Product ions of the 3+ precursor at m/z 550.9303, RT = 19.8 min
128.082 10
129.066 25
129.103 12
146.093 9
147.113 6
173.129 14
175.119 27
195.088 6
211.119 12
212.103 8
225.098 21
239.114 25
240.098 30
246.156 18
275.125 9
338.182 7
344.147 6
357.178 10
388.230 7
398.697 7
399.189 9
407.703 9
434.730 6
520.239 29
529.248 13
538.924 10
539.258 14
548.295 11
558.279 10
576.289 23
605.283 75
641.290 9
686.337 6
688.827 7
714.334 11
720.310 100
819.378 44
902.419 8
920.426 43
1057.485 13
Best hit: QQLSHHTVN(+0.98)GC(+57.02)NVR
Confidence: 99%
Modified residues: deamidation on N9 and carbamidomethylation on C11 | Formula: C66H107N25O23S | Monoisotopic mass: 1649.7692 Da | Mass error: -0.1 ppm | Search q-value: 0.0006 | Protein: Fumarylacetoacetase (FAH, A0A671THW5) | Protein positions: 344-357 | Species: Sparus aurata | Measured neutral mass: 1649.769 Da
Fragment assignments: 175.119 y1; 388.230 y3; 605.283 y5; 720.310 y6; 819.378 y7; 920.426 y8; 1057.485 y9; 529.248 y9^2; 641.290 y11^2; 902.419 y8-18; 520.239 y9-18^2; 688.827 y12-18^2; 239.114 b2-18; 240.098 b2-17; 576.289 b5-18; 714.334 b6-17; 357.178 b6-18^2; 407.703 b7-18^2; 225.098 int. SH; 275.125 int. HH; 338.182 int. LSH

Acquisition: Source species: Sparus aurata. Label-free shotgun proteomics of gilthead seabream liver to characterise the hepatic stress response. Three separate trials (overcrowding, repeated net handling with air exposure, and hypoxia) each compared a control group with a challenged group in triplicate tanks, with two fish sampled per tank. Digest: trypsin. The mass spectrometer used for acquisition was Q Exactive.